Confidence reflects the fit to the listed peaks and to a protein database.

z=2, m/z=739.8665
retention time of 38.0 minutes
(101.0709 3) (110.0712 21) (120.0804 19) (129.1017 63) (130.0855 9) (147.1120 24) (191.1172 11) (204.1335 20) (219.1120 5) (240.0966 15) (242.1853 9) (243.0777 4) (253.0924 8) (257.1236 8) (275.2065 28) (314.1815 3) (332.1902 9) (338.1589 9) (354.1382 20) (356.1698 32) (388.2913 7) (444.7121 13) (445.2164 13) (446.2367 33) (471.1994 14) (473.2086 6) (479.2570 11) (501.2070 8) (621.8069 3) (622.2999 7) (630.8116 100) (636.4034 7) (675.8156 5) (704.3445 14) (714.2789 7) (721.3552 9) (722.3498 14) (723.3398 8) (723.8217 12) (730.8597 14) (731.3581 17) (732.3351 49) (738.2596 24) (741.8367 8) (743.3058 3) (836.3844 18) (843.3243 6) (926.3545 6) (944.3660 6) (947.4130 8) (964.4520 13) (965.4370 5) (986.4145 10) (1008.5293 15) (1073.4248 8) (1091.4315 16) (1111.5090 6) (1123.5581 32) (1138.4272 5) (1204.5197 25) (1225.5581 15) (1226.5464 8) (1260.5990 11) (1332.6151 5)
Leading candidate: AFHDNEETFLKK 99%
Modifications: none; Molecular formula: C67H99N17O21; Theoretical neutral mass: 1477.7201 Da; Precursor mass error: -1.1 ppm; Matched intensity: 58%; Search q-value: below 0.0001; Protein match: Albumin (ALB, P02768); Organism: Homo sapiens; Neutral mass: 1477.718 Da; Specificity: one end was not made by the enzyme; Order not fixed by the main ion series: N5-E6
Peaks accounted for: 110.0712 is H immonium | 120.0804 is F immonium | 129.1017 is y1-H2O | 130.0855 is y1-NH3 | 147.1120 is y1 | 191.1172 is a2 | 219.1120 is b2 | 242.1853 is internal-LK | 253.0924 is internal-HD | 275.2065 is y2 | 338.1589 is b3-H2O | 356.1698 is b3 | 388.2913 is y3 | 471.1994 is b4 | 621.8069 is y10-H2O^2 | 622.2999 is y10-NH3^2 | 630.8116 is y10^2 | 636.4034 is y5 | 704.3445 is y11^2 | 714.2789 is b6 | 730.8597 is precursor-H2O^2 | 731.3581 is precursor-NH3^2 | 843.3243 is b7 | 926.3545 is b8-H2O | 944.3660 is b8 | 1008.5293 is y8 | 1073.4248 is b9-H2O | 1091.4315 is b9 | 1123.5581 is y9 | 1204.5197 is b10 | 1332.6151 is b11

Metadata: Species: Homo sapiens. Experimental condition: material: tracheal aspirate; clinical group: intubated premature infant with lung injury. Cleaved with trypsin. Spectra were acquired by HCD fragmentation; the instrument was Q Exactive.